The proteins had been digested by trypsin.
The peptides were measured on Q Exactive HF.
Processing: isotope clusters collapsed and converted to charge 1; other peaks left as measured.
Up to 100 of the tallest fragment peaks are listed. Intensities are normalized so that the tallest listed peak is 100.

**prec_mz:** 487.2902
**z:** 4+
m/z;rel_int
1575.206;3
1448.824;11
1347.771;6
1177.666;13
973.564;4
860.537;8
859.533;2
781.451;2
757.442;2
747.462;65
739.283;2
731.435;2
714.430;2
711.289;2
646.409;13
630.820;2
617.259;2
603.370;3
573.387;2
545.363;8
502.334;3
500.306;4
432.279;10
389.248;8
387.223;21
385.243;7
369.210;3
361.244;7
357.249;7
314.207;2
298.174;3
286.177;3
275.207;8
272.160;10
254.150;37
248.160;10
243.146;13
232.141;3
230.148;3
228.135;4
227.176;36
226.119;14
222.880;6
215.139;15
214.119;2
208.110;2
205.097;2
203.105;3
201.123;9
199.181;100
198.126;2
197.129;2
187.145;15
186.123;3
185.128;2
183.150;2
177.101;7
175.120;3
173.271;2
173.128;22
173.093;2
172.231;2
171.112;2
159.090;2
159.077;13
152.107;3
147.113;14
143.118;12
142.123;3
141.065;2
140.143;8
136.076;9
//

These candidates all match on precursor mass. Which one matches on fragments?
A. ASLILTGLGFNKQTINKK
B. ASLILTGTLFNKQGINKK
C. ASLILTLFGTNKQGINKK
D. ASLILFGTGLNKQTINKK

ASLILTGLGFNKQTINKK (A).

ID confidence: high
Fragment annotation: b2-H2O (141.065), y1 (147.113), b2 (159.077), internal GLG (228.135), b3-H2O (254.150), b3 (272.160), y2 (275.207), internal SLI (314.207), a4 (357.249), b4 (385.243), y3 (389.248), y4 (502.334), y6 (731.435), y14++ (781.451), y7 (859.533), b10 (973.564), y10 (1177.666), y12 (1347.771), y13 (1448.824)